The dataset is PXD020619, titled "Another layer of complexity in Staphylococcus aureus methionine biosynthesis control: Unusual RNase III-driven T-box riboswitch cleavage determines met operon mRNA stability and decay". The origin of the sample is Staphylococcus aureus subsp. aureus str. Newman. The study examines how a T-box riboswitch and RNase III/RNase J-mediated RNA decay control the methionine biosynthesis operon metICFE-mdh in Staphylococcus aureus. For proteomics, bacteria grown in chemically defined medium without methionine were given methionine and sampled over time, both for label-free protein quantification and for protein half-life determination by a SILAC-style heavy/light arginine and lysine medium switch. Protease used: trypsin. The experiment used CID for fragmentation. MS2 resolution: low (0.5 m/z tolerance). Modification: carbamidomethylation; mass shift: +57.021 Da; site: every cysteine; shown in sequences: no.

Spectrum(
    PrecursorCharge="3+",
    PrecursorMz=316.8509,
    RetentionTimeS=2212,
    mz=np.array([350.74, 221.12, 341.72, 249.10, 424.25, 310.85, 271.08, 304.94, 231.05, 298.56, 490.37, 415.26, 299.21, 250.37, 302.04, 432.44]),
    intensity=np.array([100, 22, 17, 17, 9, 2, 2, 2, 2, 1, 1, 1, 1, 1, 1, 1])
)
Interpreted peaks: y6(2+) at 350.74 | a2 or b4-H2O(2+) at 221.12 | y6-H2O(2+) at 341.72 | b2 at 249.10 | y7(2+) at 424.25 | parent-H2O(3+) at 310.85
Candidate: TFPLHTPK[Label:13C(6)15N(2)] (prob. 99%)
Calculated mass: 947.5320 Da
Precursor error: -1.2 ppm
Matched intensity: 92%
Backbone bonds with an ion: 2 of 7
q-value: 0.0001
Source protein: Large ribosomal subunit protein bL19 (rplS, A6QGE1)
Residues: 75-82
Observed mass: 947.531 Da
Order taken from the database: P3-K8